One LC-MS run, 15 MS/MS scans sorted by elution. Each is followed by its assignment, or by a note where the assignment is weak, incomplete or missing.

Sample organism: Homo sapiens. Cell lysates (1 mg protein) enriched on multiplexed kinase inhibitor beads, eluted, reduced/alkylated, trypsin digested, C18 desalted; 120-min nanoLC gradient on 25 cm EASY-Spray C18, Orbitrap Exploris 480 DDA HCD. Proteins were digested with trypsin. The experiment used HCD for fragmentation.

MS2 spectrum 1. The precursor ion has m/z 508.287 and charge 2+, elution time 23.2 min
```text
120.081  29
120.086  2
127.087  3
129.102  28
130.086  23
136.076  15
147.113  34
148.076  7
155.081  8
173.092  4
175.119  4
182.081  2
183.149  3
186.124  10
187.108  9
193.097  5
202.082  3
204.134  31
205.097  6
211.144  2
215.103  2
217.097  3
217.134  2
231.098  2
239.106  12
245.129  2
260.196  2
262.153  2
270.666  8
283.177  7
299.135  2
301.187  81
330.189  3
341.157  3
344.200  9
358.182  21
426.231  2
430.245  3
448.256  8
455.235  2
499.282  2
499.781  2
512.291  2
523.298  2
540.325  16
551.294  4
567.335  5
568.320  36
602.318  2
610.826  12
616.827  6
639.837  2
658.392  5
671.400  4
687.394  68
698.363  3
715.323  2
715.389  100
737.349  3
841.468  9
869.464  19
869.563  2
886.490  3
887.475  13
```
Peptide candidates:
#1 SNRPIFPGK | 99%
Modifications: none
Molecular formula: C46H74N14O12
Measured neutral mass: 1014.559 Da
Assigned peaks:
147.11	y1
204.13	y2
301.19	y3
448.26	y4
658.39	y6
202.08	b2
358.18	b3
455.24	b4
568.32	b5
715.39	b6
869.46	b8
129.10	y1-H2O
130.09	y1-NH3
186.12	y2-H2O
187.11	y2-NH3
283.18	y3-H2O
430.25	y4-H2O
341.16	b3-NH3
551.29	b5-NH3
698.36	b6-NH3
426.23	b8-H2O++
330.19	a3
540.33	a5
687.39	a6
841.47	a8
499.28	precursor-H2O++
127.09	PG-CO internal
155.08	PG internal
183.15	PI-CO internal
211.14	PI internal
217.13	FP-CO internal
245.13	FP internal
512.29	PIFPG internal
120.08	imm(F)
499.78	precursor-H2O++ M+1

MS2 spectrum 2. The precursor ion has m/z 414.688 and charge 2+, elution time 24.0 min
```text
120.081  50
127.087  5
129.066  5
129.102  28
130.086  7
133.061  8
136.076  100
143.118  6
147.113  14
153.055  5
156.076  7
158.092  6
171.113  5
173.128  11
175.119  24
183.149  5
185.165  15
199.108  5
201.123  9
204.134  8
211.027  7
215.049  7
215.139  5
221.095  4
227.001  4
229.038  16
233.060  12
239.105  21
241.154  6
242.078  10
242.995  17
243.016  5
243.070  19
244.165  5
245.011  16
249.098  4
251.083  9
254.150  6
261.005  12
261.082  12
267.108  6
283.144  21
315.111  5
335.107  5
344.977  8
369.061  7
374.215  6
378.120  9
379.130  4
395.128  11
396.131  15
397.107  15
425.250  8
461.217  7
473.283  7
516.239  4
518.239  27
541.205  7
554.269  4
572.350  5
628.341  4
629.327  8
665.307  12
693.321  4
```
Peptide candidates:
#1 YFGPC[Carbamidomethyl]GK | 85%
#2 something unlisted | 15%
Modifications: carbamidomethylation on C5
Molecular formula: C38H53N9O10S
Measured neutral mass: 827.361 Da
Assigned peaks:
147.11	y1
204.13	y2
461.22	y4
518.24	y5
665.31	y6
129.10	y1-H2O
130.09	y1-NH3
283.14	a2
315.11	GPC[Carbamidomethyl] internal
120.08	imm(F)
136.08	imm(Y)

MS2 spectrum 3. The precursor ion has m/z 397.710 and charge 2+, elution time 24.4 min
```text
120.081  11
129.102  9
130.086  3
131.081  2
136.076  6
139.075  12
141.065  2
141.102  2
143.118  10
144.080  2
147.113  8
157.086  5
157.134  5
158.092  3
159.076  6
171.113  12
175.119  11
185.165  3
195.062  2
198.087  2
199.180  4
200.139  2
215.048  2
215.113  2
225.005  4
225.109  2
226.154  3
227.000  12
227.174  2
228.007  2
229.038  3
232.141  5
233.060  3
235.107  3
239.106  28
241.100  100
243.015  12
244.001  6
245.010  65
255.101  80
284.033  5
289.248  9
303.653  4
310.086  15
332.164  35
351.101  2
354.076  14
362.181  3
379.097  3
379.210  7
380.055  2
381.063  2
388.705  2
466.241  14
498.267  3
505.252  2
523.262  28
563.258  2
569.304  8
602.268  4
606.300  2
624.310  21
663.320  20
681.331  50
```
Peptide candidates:
#1 LGTGSFGR | 99%
Modifications: none
Molecular formula: C34H55N11O11
Measured neutral mass: 793.405 Da
Assigned peaks:
175.12	y1
232.14	y2
379.21	y3
466.24	y4
523.26	y5
624.31	y6
681.33	y7
171.11	b2
158.09	y1-NH3
215.11	y2-NH3
362.18	y3-NH3
225.11	y4-NH3++
505.25	y5-H2O
606.30	y6-H2O
303.65	y6-H2O++
663.32	y7-H2O
332.16	y7-H2O++
143.12	a2
388.71	precursor-H2O++
120.08	imm(F)

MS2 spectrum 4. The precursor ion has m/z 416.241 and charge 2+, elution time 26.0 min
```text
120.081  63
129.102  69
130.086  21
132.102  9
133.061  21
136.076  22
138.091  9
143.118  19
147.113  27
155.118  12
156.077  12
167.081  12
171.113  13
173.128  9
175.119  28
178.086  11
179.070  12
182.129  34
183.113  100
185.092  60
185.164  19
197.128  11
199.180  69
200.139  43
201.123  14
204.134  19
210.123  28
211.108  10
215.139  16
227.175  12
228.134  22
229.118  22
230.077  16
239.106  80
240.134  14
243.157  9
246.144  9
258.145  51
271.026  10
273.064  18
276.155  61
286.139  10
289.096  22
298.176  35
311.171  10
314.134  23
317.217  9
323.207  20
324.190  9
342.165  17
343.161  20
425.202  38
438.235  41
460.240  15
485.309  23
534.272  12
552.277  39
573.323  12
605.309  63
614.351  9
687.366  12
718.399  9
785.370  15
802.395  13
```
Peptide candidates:
#1 LIAGC[Carbamidomethyl]IGK | 85%
#2 something unlisted | 15%
Modifications: carbamidomethylation on C5
Molecular formula: C36H66N10O10S
Measured neutral mass: 830.467 Da
Assigned peaks:
147.11	y1
204.13	y2
317.22	y3
534.27	y5
605.31	y6
718.40	y7
227.18	b2
129.10	y1-H2O
130.09	y1-NH3
199.18	a2

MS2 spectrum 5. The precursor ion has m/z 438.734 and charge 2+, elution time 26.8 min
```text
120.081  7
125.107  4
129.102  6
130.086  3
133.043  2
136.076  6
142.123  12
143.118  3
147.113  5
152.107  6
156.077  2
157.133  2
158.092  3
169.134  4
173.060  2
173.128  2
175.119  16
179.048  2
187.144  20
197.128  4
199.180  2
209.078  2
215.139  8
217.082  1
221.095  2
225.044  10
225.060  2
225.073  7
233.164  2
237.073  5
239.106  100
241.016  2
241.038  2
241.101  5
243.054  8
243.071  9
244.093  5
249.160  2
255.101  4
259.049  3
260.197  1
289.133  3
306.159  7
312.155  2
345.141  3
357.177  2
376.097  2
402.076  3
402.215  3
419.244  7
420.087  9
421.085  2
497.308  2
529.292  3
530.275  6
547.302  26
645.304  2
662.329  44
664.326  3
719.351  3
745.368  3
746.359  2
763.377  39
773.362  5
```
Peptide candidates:
#1 LTDQLMR | 99%
Modifications: none
Molecular formula: C36H65N11O12S
Measured neutral mass: 875.453 Da
Assigned peaks:
175.12	y1
306.16	y2
419.24	y3
547.30	y4
662.33	y5
763.38	y6
215.14	b2
158.09	y1-NH3
289.13	y2-NH3
402.22	y3-NH3
529.29	y4-H2O
530.28	y4-NH3
645.30	y5-NH3
745.37	y6-H2O
197.13	b2-H2O
312.16	b3-H2O
187.14	a2
217.08	TD internal
244.09	DQ internal
345.14	TDQ internal
357.18	DQL internal

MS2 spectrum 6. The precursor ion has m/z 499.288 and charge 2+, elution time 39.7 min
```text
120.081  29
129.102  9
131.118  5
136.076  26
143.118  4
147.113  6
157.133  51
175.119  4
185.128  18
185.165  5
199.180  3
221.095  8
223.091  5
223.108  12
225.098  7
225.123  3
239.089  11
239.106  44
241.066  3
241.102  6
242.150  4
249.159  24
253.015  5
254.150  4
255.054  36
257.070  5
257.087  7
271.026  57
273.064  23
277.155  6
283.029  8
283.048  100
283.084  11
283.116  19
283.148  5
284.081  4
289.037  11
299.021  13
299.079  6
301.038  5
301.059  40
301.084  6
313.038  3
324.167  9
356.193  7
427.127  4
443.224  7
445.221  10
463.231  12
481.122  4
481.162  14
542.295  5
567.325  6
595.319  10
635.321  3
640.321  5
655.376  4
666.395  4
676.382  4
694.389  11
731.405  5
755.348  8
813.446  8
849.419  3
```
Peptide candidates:
#1 ALGTLVSHVT | 80%
#2 something unlisted | 20%
Measured neutral mass: 996.561 Da
Assigned peaks:
356.19	y3
443.22	y4
542.30	y5
655.38	y6
813.45	y8
185.13	b2
242.15	b3
157.13	a2

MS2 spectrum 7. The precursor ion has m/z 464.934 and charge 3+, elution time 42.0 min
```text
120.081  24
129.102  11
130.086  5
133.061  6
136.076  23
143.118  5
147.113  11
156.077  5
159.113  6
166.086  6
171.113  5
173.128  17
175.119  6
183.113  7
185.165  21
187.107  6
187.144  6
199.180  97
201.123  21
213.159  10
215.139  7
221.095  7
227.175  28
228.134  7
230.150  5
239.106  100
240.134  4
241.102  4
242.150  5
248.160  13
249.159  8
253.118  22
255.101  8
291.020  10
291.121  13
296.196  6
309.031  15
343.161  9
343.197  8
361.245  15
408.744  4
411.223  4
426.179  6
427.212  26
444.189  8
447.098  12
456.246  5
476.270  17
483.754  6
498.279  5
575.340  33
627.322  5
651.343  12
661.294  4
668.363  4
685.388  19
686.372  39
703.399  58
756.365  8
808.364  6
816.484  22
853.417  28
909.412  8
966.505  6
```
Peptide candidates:
#1 ILTVLPEEVHSR | 99%
Modifications: none
Molecular formula: C62H105N17O19
Measured neutral mass: 1391.780 Da
Assigned peaks:
175.12	y1
498.28	y4
627.32	y5
756.37	y6
853.42	y7
427.21	y7++
966.51	y8
483.75	y8++
227.18	b2
199.18	a2

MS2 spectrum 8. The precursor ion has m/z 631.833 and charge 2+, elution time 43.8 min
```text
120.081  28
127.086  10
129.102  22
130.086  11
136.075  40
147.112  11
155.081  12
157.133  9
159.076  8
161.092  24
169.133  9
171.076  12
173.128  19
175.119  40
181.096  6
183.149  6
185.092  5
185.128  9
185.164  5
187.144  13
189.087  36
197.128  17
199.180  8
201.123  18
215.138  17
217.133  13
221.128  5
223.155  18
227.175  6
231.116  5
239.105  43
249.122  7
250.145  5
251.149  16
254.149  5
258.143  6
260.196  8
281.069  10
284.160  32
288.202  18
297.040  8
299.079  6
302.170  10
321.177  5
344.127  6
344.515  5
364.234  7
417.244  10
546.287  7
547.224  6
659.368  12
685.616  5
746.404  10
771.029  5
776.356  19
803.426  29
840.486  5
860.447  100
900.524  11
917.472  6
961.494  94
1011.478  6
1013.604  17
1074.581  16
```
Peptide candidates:
#1 TSLTGGSLEELR | 99%
Modifications: none
Molecular formula: C52H91N15O21
Measured neutral mass: 1261.651 Da
Assigned peaks:
175.12	y1
288.20	y2
417.24	y3
546.29	y4
659.37	y5
746.40	y6
803.43	y7
860.45	y8
961.49	y9
1074.58	y10
189.09	b2
302.17	b3
171.08	b2-H2O
284.16	b3-H2O
161.09	a2
159.08	TG internal
173.13	SL-CO internal
187.14	LT-CO internal
197.13	LT-H2O internal
201.12	SL internal
215.14	LT internal
258.14	GSL internal

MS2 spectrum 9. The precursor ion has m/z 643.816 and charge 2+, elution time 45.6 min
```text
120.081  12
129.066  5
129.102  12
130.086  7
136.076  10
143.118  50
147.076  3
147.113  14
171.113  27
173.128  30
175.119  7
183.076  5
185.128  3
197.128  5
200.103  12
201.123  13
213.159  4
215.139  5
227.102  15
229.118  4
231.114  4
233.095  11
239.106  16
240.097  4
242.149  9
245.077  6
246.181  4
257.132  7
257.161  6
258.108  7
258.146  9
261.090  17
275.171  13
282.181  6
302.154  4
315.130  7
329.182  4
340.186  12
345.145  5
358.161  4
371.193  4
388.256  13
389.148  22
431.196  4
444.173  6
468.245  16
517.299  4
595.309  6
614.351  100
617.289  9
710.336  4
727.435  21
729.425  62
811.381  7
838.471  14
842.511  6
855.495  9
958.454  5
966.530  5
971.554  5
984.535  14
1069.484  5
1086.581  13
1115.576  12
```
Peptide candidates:
#1 SIQFTDGYEVK | 98%
Modifications: none
Molecular formula: C58H87N13O20
Measured neutral mass: 1285.617 Da
Assigned peaks:
147.11	y1
246.18	y2
595.31	y5
710.34	y6
811.38	y7
958.45	y8
201.12	b2
329.18	b3
129.10	y1-H2O
130.09	y1-NH3
1069.48	y9-NH3
173.13	a2
120.08	imm(F)
136.08	imm(Y)

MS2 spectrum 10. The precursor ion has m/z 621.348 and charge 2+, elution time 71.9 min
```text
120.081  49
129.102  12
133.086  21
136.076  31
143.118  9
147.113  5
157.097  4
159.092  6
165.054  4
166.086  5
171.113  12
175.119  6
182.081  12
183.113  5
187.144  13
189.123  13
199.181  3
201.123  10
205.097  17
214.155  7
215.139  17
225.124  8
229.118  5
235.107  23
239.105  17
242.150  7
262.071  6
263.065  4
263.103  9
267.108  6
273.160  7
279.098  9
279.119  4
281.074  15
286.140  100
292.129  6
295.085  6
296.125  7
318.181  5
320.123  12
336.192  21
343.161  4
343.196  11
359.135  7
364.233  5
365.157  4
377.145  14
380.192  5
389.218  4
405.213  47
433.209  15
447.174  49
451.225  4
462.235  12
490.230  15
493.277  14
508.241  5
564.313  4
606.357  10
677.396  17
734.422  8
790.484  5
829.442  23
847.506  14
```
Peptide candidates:
#1 ILHEIALGVNY | 95%
Modifications: none
Molecular formula: C58H92N14O16
Measured neutral mass: 1240.681 Da
Assigned peaks:
182.08	y1
296.13	y2
364.23	b3
493.28	b4
606.36	b5
677.40	b6
790.48	b7
847.51	b8
279.10	y2-NH3
199.18	a2
136.08	imm(Y)

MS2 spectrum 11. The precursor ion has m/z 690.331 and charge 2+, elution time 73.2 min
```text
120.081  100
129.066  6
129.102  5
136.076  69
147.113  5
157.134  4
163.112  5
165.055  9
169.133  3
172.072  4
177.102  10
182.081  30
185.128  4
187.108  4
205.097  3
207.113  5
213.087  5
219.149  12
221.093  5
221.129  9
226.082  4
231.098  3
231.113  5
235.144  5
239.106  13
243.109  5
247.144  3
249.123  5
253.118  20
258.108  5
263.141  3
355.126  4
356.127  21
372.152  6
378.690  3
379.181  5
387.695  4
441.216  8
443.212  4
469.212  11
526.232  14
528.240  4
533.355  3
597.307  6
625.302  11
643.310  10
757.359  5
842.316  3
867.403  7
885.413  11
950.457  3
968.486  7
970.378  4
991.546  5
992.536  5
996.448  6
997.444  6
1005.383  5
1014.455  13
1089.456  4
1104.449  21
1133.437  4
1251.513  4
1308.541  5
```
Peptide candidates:
#1 EPM[Oxidation]IGVNQELAY | 99%
Modifications: oxidation on M3
Molecular formula: C60H94N14O21S
Measured neutral mass: 1378.647 Da
Assigned peaks:
182.08	y1
253.12	y2
643.31	b6
757.36	b7
885.41	b8
1014.46	b9
356.13	b3-H2O
469.21	b4-H2O
526.23	b5-H2O
625.30	b6-H2O
867.40	b8-H2O
950.46	b9-CH4SO
996.45	b9-H2O
372.15	NQE internal
136.08	imm(Y)
997.44	b9-H2O M+1

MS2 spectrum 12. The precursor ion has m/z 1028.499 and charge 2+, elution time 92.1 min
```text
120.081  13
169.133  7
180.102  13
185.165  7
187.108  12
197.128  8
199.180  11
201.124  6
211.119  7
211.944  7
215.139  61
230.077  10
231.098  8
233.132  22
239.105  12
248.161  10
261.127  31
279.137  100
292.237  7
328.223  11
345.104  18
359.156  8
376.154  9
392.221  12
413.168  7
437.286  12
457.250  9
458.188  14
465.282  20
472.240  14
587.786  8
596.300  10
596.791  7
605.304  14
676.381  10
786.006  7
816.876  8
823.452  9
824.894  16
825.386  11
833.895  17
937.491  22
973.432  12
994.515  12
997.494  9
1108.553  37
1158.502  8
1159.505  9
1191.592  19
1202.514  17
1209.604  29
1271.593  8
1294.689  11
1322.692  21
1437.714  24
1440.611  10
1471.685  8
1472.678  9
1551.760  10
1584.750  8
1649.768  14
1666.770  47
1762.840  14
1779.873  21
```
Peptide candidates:
#1 TEQLIEAINNGDFEAYTK | 80%
#2 something unlisted | 20%
Measured neutral mass: 2054.983 Da
Assigned peaks:
248.16	y2
1158.50	y10
1271.59	y11
1471.69	y13
1584.75	y14
231.10	b2
359.16	b3
472.24	b4
994.52	b9-H2O
1108.55	b10-H2O
120.08	imm(F)
1159.51	y10 M+1
1472.68	y13 M+1

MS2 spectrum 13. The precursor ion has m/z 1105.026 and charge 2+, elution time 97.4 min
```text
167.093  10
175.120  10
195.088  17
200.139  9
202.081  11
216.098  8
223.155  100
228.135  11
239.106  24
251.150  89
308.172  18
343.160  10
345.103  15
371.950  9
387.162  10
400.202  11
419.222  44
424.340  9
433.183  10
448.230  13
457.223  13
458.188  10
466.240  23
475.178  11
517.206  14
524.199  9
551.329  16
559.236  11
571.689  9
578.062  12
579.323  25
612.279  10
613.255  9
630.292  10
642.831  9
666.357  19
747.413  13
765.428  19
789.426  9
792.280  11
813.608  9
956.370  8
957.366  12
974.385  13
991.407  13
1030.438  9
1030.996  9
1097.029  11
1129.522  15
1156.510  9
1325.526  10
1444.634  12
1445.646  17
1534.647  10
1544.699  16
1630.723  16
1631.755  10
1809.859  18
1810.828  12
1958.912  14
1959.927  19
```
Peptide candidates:
#1 HISQISVAEDDDESLLGHLM | 90%
Modifications: none
Molecular formula: C93H149N25O35S
Measured neutral mass: 2208.037 Da
Assigned peaks:
400.20	y3
457.22	y4
1129.52	y10
1444.63	y13
1630.72	y15
1958.91	y18
251.15	b2
466.24	b4
579.32	b5
666.36	b6
765.43	b7
1809.86	b17
448.23	b4-H2O
747.41	b7-H2O
223.16	a2
551.33	a5
167.09	GH-CO internal
195.09	GH internal
216.10	SQ internal
308.17	LGH internal
1445.65	y13 M+1
1959.93	y18 M+1

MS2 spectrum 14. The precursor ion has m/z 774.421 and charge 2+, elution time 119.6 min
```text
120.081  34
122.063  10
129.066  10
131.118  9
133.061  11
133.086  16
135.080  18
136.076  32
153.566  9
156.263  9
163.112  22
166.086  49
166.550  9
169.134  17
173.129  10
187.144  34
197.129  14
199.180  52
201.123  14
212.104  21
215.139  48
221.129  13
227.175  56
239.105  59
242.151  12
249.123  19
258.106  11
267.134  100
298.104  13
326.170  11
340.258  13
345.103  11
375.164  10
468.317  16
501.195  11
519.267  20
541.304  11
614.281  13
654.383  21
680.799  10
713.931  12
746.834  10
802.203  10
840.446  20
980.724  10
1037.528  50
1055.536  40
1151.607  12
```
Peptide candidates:
#1 LLLQGEADQSLLTF | 99%
Modifications: none
Molecular formula: C70H114N16O23
Measured neutral mass: 1546.827 Da
Assigned peaks:
166.09	y1
267.13	y2
227.18	b2
340.26	b3
468.32	b4
654.38	b6
840.45	b8
1055.54	b10
249.12	y2-H2O
1037.53	b10-H2O
199.18	a2
173.13	SL-CO internal
187.14	LT-CO internal
197.13	LT-H2O internal
201.12	SL internal
215.14	LT internal
242.15	LQ internal
258.11	GEA internal
120.08	imm(F)

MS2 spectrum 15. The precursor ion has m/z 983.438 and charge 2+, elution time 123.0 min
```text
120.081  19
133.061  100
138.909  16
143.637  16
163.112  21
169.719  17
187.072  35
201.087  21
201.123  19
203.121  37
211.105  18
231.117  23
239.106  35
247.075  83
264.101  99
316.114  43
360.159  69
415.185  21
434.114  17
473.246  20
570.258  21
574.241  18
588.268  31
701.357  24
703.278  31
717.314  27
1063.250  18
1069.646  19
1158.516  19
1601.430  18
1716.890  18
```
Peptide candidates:
#1 MDLIDLEDETIDAEVMN | 90%
Modifications: none
Molecular formula: C81H132N18O34S2
Measured neutral mass: 1964.861 Da
Assigned peaks:
133.06	y1
264.10	y2
247.08	b2
360.16	b3
473.25	b4
588.27	b5
701.36	b6
570.26	b5-H2O
187.07	DA internal
201.09	AE internal
203.12	VM-CO internal
231.12	VM internal
316.11	DAE internal
415.19	DAEV internal